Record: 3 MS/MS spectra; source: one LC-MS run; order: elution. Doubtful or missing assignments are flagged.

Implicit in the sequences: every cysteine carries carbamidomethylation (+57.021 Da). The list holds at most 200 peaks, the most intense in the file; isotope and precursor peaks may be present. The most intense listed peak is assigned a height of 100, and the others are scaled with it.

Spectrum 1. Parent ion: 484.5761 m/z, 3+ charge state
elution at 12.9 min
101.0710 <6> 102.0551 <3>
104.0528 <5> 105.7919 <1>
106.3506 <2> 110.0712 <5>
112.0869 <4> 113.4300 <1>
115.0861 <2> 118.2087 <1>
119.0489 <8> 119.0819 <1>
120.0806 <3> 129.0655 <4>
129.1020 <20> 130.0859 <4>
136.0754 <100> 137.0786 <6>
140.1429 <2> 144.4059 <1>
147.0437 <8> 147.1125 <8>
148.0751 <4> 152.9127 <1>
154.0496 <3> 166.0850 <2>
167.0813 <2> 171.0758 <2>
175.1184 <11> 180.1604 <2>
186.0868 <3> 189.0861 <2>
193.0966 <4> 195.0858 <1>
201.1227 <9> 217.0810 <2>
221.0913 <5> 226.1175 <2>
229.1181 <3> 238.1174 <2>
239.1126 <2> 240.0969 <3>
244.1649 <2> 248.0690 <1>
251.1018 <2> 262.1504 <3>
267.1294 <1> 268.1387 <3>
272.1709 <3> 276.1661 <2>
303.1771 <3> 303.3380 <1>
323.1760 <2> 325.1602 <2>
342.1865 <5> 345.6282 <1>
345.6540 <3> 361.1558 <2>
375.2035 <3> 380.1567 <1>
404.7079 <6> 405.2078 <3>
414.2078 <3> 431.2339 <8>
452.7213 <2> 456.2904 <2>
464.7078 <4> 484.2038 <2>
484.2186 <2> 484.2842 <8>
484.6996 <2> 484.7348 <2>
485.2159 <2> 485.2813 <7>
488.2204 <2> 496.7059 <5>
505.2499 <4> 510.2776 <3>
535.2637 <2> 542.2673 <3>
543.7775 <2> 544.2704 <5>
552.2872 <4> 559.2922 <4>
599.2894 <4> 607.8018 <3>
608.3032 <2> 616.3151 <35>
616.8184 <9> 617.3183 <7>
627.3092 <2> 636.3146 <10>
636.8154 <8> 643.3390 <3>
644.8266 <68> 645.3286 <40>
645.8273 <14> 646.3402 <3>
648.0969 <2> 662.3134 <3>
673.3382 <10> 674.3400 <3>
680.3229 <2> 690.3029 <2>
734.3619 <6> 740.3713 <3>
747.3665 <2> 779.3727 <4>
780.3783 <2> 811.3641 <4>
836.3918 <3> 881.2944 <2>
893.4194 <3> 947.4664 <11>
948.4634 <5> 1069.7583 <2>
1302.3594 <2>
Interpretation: no reliable match

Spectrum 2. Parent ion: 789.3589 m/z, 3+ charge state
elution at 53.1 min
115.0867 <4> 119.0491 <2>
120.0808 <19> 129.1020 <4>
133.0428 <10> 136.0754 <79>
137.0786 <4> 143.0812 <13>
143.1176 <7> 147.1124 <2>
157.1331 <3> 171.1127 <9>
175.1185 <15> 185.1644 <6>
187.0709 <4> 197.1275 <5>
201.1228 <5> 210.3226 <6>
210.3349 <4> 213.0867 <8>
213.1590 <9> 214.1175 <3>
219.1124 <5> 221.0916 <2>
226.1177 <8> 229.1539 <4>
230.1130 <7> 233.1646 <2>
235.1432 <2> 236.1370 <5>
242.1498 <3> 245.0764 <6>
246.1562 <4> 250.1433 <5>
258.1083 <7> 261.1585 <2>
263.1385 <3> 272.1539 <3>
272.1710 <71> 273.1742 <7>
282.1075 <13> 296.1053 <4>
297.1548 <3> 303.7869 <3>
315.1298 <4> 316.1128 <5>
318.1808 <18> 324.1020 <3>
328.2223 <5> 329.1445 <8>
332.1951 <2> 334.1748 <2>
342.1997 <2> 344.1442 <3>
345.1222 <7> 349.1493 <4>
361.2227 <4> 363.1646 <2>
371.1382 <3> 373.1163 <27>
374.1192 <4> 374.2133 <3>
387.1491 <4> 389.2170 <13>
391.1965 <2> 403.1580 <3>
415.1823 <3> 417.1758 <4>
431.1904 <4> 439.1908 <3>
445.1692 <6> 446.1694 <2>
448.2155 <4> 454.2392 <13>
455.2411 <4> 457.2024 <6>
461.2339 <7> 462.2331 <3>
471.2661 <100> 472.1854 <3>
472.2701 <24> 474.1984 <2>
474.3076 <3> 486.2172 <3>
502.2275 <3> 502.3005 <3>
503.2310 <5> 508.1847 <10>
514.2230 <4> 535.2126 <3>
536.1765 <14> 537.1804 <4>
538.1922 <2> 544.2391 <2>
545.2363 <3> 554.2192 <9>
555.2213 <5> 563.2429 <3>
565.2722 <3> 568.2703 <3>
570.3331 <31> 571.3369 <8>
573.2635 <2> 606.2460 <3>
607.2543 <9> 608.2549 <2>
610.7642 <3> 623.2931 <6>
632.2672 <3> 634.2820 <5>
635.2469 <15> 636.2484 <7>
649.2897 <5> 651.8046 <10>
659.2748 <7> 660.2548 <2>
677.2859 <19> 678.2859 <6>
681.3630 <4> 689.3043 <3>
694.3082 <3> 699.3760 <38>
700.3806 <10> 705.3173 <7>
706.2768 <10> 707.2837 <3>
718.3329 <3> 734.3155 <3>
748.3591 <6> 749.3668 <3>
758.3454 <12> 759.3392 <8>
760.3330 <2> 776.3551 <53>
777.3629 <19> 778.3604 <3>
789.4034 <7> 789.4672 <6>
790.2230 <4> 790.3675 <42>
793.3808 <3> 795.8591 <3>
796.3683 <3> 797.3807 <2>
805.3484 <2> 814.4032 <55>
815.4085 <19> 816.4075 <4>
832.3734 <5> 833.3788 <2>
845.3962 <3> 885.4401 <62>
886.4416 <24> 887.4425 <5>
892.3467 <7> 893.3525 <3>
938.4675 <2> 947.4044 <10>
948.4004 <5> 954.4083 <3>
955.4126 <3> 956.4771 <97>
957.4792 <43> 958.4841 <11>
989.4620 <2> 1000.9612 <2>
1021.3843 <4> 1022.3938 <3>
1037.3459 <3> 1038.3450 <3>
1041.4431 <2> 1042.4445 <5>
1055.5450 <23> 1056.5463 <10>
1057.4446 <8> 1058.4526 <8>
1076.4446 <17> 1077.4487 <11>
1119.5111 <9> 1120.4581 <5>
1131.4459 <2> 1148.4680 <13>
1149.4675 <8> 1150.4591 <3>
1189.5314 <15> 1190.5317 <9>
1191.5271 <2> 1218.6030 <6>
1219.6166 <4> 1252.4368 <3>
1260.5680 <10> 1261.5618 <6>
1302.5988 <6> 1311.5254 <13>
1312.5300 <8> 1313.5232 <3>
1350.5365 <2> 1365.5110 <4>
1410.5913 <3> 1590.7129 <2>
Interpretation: AAADQGYVPDCYVAADEVPQAR
Probability correct: 99%
Calculated monoisotopic mass: 2365.0645 Da
Bonds covered: 18 of 21
Order not fixed by the main ion series: P9-C11
Labelled peaks:
115.0867: a2
133.0428: immonium C(cam)
136.0754: immonium Y
137.0786: immonium Y M+1
143.0812: b2
143.1176: internal-VA-CO
171.1127: internal-VA
175.1185: y1
187.0709: internal-AD
197.1275: internal-VP
213.0867: internal-PD
214.1175: b3
221.0916: internal-GY
226.1177: internal-PQ
235.1432: internal-YV-CO
236.1370: y4²⁺
242.1498: internal-VAA
245.0764: internal-DE
246.1562: y2
258.1083: internal-AAD
263.1385: internal-YV
296.1053: internal-CY-CO
297.1548: internal-PQA
315.1298: internal-ADQ
316.1128: internal-ADE
324.1020: internal-CY
329.1445: b4
334.1748: internal-YVA
344.1442: internal-DEV
349.1493: internal-QGY
373.1163: internal-PDC
374.1192: internal-PDC M+1
374.2133: y3
387.1491: internal-AADE
415.1823: internal-ADEV
439.1908: b5-H2O
448.2155: internal-QGYV
454.2392: y4-NH3
455.2411: y4-NH3 M+1
457.2024: b5
471.2661: y4
472.1854: internal-VPDC
472.2701: y4 M+1
514.2230: b6
536.1765: internal-PDCY
537.1804: internal-PDCY M+1
538.1922: internal-DCYV
570.3331: y5
571.3369: y5 M+1
635.2469: internal-PDCYV
636.2484: internal-PDCYV M+1
649.2897: a7
659.2748: b7-H2O
660.2548: b7-NH3
677.2859: b7
678.2859: b7 M+1
681.3630: y6-H2O
699.3760: y6
700.3806: y6 M+1
748.3591: a8
749.3668: a8 M+1
758.3454: b8-H2O
776.3551: b8
777.3629: b8 M+1
778.3604: b8 M+2
795.8591: y14²⁺
814.4032: y7
815.4085: y7 M+1
816.4075: y7 M+2
845.3962: y15²⁺
885.4401: y8
886.4416: y8 M+1
887.4425: y8 M+2
938.4675: y9-H2O
956.4771: y9
957.4792: y9 M+1
958.4841: y9 M+2
1055.5450: y10
1056.5463: y10 M+1
1131.4459: b11-NH3
1148.4680: b11
1149.4675: b11 M+1
1218.6030: y11
1219.6166: y11 M+1
1311.5254: b12
1312.5300: b12 M+1
1313.5232: b12 M+2
1410.5913: b13
1590.7129: y14

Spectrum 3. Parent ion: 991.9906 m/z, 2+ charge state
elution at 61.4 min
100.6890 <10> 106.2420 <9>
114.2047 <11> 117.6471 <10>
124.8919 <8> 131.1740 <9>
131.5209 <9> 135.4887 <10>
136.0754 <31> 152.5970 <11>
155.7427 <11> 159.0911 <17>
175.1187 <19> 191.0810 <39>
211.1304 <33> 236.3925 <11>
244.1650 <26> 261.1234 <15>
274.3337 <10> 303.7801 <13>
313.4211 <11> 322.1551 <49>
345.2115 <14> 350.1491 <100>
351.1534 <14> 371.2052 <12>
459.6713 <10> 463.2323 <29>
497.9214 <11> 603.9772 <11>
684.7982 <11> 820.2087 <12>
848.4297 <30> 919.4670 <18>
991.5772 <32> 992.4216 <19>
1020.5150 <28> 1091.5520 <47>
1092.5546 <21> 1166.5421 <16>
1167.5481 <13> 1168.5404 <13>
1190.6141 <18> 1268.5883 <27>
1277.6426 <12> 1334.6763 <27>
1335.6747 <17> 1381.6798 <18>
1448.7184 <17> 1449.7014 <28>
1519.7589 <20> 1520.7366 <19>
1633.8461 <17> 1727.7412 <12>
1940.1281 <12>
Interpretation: YWLAN(deam)GSVATASSSEITPK
Probability correct: 95%
Calculated monoisotopic mass: 1981.9633 Da
Bonds covered: 12 of 18
Order not fixed by the main ion series: Y1-W2, S12-I16, P18-K19
Labelled peaks:
136.0754: immonium Y
159.0911: immonium W
244.1650: y2
322.1551: a2
345.2115: y3
350.1491: b2
351.1534: b2 M+1
371.2052: internal-WLA
463.2323: b3
848.4297: y8
919.4670: y9
1020.5150: y10
1091.5520: y11
1092.5546: y11 M+1
1190.6141: y12
1277.6426: y13
1334.6763: y14
1335.6747: y14 M+1
1449.7014: y15
1520.7366: y16

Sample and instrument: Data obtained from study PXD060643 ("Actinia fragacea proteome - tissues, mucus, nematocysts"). Source organism: Actinia fragacea. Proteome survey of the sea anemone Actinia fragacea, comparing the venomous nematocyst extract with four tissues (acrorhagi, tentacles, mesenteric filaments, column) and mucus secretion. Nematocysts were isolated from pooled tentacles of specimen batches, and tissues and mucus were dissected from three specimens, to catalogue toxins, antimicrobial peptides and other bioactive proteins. Sample details: material: nematocysts; extract: SDT buffer protein extract, trypsin digest. enzyme=trypsin. Measured on Q Exactive HF.